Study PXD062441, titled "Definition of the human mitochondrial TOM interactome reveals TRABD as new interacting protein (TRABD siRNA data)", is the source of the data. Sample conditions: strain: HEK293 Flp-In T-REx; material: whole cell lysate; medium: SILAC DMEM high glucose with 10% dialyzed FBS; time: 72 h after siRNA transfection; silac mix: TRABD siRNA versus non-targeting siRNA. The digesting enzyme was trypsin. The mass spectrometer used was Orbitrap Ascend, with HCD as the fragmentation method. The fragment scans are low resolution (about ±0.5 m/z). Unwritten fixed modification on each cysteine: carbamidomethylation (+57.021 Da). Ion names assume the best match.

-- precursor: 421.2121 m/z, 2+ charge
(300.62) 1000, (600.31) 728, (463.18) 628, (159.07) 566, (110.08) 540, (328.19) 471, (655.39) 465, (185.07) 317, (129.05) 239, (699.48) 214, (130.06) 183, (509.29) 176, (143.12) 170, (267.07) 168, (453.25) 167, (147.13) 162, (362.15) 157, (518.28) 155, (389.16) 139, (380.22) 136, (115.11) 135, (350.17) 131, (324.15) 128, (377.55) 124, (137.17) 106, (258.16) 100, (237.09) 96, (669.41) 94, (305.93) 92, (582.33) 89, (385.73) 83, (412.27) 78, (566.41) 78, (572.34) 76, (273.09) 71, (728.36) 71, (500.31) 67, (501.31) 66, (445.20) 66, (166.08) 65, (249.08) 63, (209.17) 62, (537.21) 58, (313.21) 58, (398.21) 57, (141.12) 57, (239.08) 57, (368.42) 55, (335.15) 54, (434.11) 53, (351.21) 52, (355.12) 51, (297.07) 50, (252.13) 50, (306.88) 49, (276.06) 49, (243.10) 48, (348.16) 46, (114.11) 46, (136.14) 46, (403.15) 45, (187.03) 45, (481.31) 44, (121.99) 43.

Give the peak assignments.
  185.07 y(1) +R(+10)
  463.18 y(3) +YD
  600.31 y(4) +H
  300.62 y(4)++
  699.48 y(5) +V
  350.17 y(5)++
  385.73 y(6)++ +A
  143.12 b(2) +AA
  445.20 y(3)-H2O
  582.33 y(4)-H2O
  115.11 a(2)
  110.08 imm H
  136.14 imm Y

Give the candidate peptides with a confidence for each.
AAVHYDR(+10)
Confidence: 0.99

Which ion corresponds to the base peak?
m/z 300.62 is assigned as y(4)++, that is, the last 4 residues (HYDR), charge 2+.

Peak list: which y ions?
y1, y3, y4, y5 and y6.

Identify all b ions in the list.
b2.